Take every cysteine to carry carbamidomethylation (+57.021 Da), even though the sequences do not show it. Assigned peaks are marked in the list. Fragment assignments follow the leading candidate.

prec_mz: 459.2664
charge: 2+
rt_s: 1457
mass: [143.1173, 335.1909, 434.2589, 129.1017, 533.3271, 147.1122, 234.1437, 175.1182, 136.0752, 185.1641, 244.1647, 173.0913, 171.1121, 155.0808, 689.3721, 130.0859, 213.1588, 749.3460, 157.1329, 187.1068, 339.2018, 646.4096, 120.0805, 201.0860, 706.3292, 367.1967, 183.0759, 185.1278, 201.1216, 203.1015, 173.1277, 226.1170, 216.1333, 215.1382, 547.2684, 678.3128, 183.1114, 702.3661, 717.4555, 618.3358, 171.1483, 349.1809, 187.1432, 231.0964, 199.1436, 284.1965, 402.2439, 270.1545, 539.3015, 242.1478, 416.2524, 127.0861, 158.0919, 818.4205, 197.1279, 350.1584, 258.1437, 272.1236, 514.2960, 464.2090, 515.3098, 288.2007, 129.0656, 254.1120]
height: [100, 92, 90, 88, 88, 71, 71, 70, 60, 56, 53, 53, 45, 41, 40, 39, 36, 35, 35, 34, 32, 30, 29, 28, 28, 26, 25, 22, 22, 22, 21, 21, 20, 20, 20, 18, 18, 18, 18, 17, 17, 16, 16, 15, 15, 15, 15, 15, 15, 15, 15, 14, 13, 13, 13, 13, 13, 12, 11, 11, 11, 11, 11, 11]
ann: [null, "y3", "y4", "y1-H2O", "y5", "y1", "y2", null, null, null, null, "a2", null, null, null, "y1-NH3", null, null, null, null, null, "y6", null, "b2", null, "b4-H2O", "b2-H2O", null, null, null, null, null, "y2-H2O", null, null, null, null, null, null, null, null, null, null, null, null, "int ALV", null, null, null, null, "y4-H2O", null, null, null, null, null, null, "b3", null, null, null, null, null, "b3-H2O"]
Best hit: EAALVVTSK
ID confidence: almost certain, 99%
Alternative assignments: none in contention
Modifications: none
Formula: C40H72N10O14
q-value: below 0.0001
Source protein: Protein ELYS (Ahctf1, Q8CJF7)
Residues: 2014-2022
Species: Mus musculus

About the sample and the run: Taxonomy: Mus musculus. Digestion: trypsin. Spectra from Q Exactive HF, fragmentation method HCD.